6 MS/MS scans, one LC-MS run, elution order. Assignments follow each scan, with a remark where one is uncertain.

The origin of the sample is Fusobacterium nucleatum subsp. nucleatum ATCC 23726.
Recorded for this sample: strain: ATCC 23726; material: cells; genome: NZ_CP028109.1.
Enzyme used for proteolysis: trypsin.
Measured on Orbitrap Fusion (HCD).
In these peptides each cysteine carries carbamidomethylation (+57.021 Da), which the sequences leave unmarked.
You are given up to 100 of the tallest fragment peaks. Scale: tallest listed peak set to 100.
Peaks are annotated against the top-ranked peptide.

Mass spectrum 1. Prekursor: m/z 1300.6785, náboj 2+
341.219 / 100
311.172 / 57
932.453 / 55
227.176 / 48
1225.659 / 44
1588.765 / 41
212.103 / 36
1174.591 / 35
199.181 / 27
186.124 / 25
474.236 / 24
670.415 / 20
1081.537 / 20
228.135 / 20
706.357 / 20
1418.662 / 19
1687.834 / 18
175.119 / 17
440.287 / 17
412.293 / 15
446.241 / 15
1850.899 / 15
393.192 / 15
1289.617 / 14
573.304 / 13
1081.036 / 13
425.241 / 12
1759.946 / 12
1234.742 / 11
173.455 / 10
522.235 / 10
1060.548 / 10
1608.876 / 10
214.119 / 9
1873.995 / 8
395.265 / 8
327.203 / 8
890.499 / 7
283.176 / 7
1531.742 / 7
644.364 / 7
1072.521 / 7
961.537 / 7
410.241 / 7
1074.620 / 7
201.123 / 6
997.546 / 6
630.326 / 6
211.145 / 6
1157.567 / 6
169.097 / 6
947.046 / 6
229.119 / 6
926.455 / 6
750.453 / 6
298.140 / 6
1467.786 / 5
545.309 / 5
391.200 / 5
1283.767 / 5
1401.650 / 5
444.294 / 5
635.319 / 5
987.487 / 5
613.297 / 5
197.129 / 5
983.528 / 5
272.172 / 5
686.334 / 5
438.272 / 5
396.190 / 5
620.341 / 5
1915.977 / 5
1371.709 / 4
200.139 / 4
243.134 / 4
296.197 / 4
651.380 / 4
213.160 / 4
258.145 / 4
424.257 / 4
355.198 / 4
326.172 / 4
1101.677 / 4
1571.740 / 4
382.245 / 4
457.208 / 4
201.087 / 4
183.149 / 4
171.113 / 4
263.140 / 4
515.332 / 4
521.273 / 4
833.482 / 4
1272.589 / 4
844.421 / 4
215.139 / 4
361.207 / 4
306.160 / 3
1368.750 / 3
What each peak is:
341.22: b_3
311.17: int. NVP
932.45: y_8
227.18: b_2
1588.77: y_14
212.10: int. PN
1174.59: y_10
199.18: a_2
186.12: int. NV-CO
474.24: int. PNVY
1081.54: y_19++ iso1
228.14: int. LN
706.36: y_6
1418.66: y_12
1687.83: y_15
175.12: y_1
440.29: b_4
412.29: a_4
1850.90: y_16
393.19: y_3
1289.62: y_11
573.30: int. PNVYV
1081.04: y_19++
522.24: y_4
1060.55: y_9
214.12: int. NV
327.20: int. LNV
1531.74: y_13
1072.52: y_19-NH3++
410.24: int. VPNV
630.33: int. PNVYVG
1157.57: y_10-NH3
750.45: b_7
298.14: int. PEA
635.32: y_5
197.13: int. VP
983.53: b_18++
200.14: int. LN-CO
243.13: int. IE
651.38: b_6
424.26: int. LNVP
355.20: int. KPE
1571.74: y_14-NH3
201.09: int. EA
171.11: int. GI
263.14: int. VY
1272.59: y_11-NH3
844.42: y_15++
215.14: int. IE-CO
306.16: y_2
Peptide call: ILNVPNVYVGIEDNKPEAIESMR
Certainty: 99%

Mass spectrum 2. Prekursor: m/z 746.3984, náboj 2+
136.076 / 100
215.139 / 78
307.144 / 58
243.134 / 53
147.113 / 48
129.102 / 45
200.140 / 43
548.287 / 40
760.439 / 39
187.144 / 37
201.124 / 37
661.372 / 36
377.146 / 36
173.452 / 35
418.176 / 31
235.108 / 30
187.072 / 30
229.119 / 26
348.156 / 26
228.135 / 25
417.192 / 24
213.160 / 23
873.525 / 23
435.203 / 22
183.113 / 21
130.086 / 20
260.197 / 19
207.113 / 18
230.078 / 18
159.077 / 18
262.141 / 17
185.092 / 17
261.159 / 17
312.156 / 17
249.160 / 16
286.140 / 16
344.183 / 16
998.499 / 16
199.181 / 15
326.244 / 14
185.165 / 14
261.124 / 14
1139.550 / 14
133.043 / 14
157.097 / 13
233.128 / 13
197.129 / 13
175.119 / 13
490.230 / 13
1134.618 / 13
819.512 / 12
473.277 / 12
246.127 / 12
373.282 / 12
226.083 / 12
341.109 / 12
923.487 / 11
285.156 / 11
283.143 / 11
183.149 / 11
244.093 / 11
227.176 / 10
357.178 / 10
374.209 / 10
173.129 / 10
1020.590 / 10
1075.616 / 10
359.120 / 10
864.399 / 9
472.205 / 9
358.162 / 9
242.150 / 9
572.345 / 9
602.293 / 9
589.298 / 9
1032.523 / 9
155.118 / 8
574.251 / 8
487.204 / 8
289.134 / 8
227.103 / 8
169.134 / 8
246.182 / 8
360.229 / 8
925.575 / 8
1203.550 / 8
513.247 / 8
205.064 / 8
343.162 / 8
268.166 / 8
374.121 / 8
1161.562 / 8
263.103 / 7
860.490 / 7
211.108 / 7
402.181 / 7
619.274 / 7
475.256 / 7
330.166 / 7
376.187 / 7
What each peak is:
215.14: a_2
307.14: y_2
243.13: b_2
147.11: y_1
129.10: y_1-H2O
548.29: y_4
760.44: y_6
661.37: y_5
377.15: int. NDF
418.18: y_3-NH3
417.19: y_3-H2O
873.53: y_7
435.20: y_3
130.09: y_1-NH3
326.24: int. IVI
133.04: imm C(cam)
490.23: int. NDFI
341.11: int. END-H2O
357.18: b_3
1020.59: y_8
359.12: int. END
472.21: b_4
289.13: y_2-H2O
360.23: int. FIV
402.18: int. LQC
619.27: b_5
475.26: int. DFIV
376.19: int. DFI
Peptide call: LENDFIVILQCK
Certainty: 99%

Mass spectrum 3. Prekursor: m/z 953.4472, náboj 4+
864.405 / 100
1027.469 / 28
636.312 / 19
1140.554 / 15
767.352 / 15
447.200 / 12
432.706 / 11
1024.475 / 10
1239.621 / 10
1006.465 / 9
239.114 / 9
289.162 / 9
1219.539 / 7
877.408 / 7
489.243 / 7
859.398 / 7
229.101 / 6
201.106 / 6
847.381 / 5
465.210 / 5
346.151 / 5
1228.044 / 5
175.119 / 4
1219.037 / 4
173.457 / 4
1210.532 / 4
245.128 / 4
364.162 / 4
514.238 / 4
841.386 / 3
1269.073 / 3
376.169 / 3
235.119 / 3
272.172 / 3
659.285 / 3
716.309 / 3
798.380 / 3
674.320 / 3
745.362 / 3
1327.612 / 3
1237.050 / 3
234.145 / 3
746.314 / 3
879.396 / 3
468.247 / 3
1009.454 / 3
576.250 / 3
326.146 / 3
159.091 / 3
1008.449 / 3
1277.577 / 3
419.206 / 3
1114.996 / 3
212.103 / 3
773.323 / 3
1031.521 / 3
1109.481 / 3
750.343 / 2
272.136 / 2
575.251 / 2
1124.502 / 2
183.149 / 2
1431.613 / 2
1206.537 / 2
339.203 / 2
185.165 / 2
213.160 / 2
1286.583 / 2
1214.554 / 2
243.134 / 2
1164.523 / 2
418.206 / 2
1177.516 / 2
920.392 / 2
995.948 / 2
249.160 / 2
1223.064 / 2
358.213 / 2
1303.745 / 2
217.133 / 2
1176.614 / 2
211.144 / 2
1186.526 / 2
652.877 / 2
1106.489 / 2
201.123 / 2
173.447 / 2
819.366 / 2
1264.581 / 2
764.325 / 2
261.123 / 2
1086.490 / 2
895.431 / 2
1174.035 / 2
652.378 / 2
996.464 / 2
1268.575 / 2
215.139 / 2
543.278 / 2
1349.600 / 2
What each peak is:
864.41: y_7
1027.47: y_8
636.31: y_5
1140.55: y_9
767.35: y_6
447.20: b_4-H2O
432.71: y_7++
1024.48: b_9
1239.62: y_10
1006.47: b_9-H2O
239.11: int. HT
289.16: y_2
877.41: b_8
489.24: y_4
229.10: int. PM
201.11: int. PM-CO
847.38: y_7-NH3
465.21: b_4
346.15: b_3-H2O
1228.04: b_21-H2O++
175.12: y_1
245.13: int. FP
364.16: b_3
514.24: y_8++
376.17: int. PMF
235.12: int. PH
659.29: b_6-H2O
1327.61: b_23-NH3++
1237.05: b_21++
746.31: b_7-H2O
1009.45: y_8-H2O
576.25: int. PMFAE
326.15: int. PNN
159.09: imm W
1277.58: b_22-H2O++
212.10: int. PN
272.14: y_2-NH3
185.17: int. VL-CO
213.16: int. VL
1286.58: b_22++
418.21: y_3
1177.52: b_20-H2O++
995.95: b_17-NH3++
1223.06: y_20-NH3++
358.21: int. IFP
217.13: int. FP-CO
1186.53: b_20++
201.12: int. SI
764.33: b_7
261.12: int. YP
Peptide call: EPHTPDSIFPNNWFSTHYSNTVVLYPMFAENR
Certainty: 99%

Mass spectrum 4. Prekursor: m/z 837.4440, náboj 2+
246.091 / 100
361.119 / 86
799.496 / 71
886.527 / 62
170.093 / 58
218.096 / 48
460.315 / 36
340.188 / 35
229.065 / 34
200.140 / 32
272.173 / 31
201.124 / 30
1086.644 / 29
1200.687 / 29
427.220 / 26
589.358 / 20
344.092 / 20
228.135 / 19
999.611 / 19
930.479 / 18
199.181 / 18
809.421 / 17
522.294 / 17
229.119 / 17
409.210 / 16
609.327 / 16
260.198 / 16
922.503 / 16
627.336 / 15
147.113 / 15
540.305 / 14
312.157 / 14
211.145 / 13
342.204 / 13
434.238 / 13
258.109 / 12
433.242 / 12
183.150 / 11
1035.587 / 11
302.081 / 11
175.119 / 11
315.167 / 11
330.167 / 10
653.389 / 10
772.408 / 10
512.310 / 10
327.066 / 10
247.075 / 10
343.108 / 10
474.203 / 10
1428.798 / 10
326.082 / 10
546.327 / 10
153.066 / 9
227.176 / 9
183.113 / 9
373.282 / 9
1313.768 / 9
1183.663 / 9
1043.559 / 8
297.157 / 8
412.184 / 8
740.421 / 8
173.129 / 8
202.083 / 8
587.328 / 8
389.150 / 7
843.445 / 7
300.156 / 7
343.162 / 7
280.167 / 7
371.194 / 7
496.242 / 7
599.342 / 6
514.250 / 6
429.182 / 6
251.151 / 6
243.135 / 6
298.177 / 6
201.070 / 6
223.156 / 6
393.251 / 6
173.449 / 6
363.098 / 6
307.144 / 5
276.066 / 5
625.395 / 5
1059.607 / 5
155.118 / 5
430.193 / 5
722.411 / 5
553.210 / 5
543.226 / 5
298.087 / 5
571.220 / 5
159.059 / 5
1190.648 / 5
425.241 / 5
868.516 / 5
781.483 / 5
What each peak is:
246.09: b_2
361.12: b_3
799.50: y_7
886.53: y_8
218.10: a_2
460.32: y_4
340.19: int. PLE
229.07: b_2-NH3
200.14: int. LN-CO
201.12: int. SL
1086.64: y_10
1200.69: y_11
427.22: int. SPLE
589.36: y_5
344.09: b_3-NH3
228.14: int. LN
999.61: y_9
199.18: int. LL-CO
229.12: int. DL
260.20: y_2
147.11: y_1
540.31: int. PLESL
312.16: int. LES-H2O
211.15: int. PL
183.15: int. PL-CO
315.17: int. LNS
330.17: int. LES
653.39: int. PLESLL
247.08: int. MD
343.11: b_3-H2O
474.20: b_4
1428.80: y_13
227.18: int. LL
183.11: int. SL-H2O
373.28: y_3
1313.77: y_12
1183.66: y_11-NH3
297.16: int. LNS-H2O
173.13: int. SL-CO
202.08: int. NS
343.16: int. DLN
280.17: int. LSP-H2O
243.14: int. LE
298.18: int. LSP
430.19: int. DLNS
571.22: b_5-NH3
868.52: y_8-H2O
781.48: y_7-H2O
Peptide call: NMDLNSLSPLESLLK
Certainty: 50%
Lower-ranked matches: NMDLNSISPLESLLK (50%)
I/L variants: identical fragment masses.
Apparently also in the isolation window: YSCDLLIFLDSATR (2+), giving y_1 175.12, y_4 434.24, y_7 809.42, y_8 922.50, y_9 1035.59

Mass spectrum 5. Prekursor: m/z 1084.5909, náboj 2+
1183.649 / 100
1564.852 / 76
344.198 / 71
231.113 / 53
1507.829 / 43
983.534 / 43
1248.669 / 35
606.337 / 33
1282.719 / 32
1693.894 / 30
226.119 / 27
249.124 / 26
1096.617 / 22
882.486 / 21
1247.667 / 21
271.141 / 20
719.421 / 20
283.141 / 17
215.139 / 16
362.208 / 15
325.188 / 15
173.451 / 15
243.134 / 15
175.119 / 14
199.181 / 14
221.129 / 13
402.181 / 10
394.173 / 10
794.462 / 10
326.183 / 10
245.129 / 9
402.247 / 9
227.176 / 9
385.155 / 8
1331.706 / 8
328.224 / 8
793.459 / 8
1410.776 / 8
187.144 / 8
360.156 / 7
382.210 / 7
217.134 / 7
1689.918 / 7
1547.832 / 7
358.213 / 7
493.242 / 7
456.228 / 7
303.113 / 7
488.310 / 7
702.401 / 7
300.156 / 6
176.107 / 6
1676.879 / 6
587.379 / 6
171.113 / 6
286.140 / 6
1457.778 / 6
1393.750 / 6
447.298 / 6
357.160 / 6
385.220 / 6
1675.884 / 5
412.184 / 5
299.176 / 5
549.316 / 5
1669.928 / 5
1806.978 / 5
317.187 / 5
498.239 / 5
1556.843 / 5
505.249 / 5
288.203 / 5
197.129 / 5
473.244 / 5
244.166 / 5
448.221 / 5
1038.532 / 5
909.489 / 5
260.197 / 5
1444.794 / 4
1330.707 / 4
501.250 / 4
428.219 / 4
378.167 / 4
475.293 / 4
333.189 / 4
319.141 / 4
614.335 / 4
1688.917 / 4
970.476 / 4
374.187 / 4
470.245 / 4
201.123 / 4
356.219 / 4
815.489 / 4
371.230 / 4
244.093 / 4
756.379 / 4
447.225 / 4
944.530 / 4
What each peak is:
1183.65: y_10
1564.85: y_14
344.20: b_3-H2O
231.11: b_2-H2O
1507.83: y_13
983.53: y_8
606.34: y_5
1282.72: y_11
1693.89: y_15
226.12: int. PQ
249.12: b_2
1096.62: y_9
882.49: y_7
719.42: y_6
283.14: int. GPQ
215.14: int. TL
362.21: b_3
325.19: int. PQV
243.13: int. LE
175.12: y_1
199.18: int. LL-CO
221.13: a_2
402.25: y_3
227.18: int. LL
328.22: int. TLL
1410.78: y_12
187.14: int. TL-CO
382.21: int. GPQV
1547.83: y_14-NH3
702.40: y_6-NH3
300.16: int. LEG
1676.88: y_15-NH3
171.11: int. LG
1393.75: y_12-NH3
447.30: a_4
385.22: y_3-NH3
1675.88: y_15-H2O
412.18: int. EGPQ
549.32: y_4
1806.98: y_16
288.20: y_2
197.13: int. TL-H2O
475.29: b_4
319.14: int. GFN
201.12: int. SI
356.22: int. LLE
Peptide call: FTLLEGPQVSITYLGFNLR
Certainty: 99%
Apparently also in the isolation window: VGNMVLVDDGLLELDVVEIK (2+), giving y_2 260.20, b_3 271.14, b_4 402.18, y_4 488.31, b_5 501.25, y_5 587.38, b_6 614.34, y_7 815.49, y_8 944.53, y_13 1457.78, y_14 1556.84, y_15 1669.93

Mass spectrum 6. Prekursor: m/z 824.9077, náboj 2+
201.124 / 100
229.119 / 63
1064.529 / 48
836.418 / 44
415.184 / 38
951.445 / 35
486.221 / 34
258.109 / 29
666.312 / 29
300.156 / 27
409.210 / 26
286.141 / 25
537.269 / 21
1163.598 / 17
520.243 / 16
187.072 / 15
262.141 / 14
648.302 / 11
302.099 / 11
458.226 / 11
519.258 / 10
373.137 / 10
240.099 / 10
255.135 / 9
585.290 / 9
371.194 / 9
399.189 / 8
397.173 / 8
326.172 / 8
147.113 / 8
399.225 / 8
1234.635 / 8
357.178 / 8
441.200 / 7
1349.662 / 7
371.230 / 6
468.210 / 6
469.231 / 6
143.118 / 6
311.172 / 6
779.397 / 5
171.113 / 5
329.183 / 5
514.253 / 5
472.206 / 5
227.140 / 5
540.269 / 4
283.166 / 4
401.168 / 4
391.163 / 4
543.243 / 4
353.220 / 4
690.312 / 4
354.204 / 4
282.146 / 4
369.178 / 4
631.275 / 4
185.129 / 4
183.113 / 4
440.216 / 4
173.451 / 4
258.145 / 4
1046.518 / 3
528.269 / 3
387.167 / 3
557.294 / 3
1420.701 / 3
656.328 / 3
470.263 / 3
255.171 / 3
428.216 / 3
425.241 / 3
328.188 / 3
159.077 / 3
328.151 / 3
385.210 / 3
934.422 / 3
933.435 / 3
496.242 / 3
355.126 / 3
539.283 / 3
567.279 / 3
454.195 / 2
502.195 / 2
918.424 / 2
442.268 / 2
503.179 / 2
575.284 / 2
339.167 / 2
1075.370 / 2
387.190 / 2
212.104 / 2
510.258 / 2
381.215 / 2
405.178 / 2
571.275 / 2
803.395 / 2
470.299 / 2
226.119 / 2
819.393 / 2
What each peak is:
201.12: a_2
229.12: b_2
1064.53: y_9
836.42: y_7
415.18: b_4
951.45: y_8
486.22: b_5
258.11: int. EQ
666.31: y_5
300.16: b_3
409.21: y_3
286.14: int. DAV
537.27: y_4
1163.60: y_10
520.24: y_4-NH3
187.07: int. AD
262.14: y_2
648.30: y_5-H2O
458.23: a_5
519.26: y_4-H2O
240.10: int. EQ-H2O
585.29: b_6
371.19: int. IEQ
397.17: b_4-H2O
147.11: y_1
399.23: int. DAVL
1234.64: y_11
357.18: int. ADAV
1349.66: y_12
468.21: b_5-H2O
143.12: int. AV-CO
779.40: y_6
171.11: int. AV
391.16: int. QFD
282.15: b_3-H2O
185.13: int. LA
1046.52: y_9-H2O
387.17: int. EQF-H2O
557.29: a_6
1420.70: y_13
428.22: int. GIEQ
328.19: int. VLD
159.08: int. AD-CO
385.21: int. VLDG
934.42: y_8-NH3
933.44: y_8-H2O
567.28: b_6-H2O
387.19: a_4
405.18: int. EQF
819.39: y_7-NH3
Peptide call: DLADAVLDGIEQFDK
Certainty: 99%